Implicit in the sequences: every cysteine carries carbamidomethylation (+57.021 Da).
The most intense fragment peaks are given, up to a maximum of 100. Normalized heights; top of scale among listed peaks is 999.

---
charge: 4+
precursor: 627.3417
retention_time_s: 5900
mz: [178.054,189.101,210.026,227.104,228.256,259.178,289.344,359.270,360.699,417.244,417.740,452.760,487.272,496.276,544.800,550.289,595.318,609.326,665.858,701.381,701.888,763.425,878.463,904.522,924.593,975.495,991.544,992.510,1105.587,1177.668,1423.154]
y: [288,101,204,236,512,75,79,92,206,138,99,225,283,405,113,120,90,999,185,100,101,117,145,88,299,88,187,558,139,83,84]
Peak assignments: 227.10 is PE internal, 359.27 is y3, 360.70 is b7^2, 417.24 is b8^2, 452.76 is b9^2, 487.27 is b10-18^2, 496.28 is b10^2, 544.80 is b11^2, 550.29 is b5, 609.33 is b12^2, 665.86 is b13^2, 701.38 is b14^2, 701.89 is b14^2 iso1, 763.43 is y6, 878.46 is y7, 904.52 is b9, 975.50 is y8-17, 991.54 is b10, 992.51 is y8, 1105.59 is y9
Proposed peptides:
1. RGQAHLGLASPEIAINDFQEVLK, high, 99%
Modified residues: none | Molecular formula: C111H180N32O34 | Calculated monoisotopic mass: 2505.3340 Da | Mass error: +1.5 ppm | Intensity explained: 70% | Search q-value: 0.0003 | Observed mass: 2505.338 Da

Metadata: Sample source (organism): Temnothorax nylanderi. Haemolymph in ammonium bicarbonate, reduced (DTT), alkylated (iodoacetamide), LysC/trypsin digested, C18 StageTip; nanoLC 50 cm C18, 90 min gradient, Orbitrap Exploris 480 Top20 DDA with HCD. The protease used was trypsin. MS/MS fragmentation: HCD.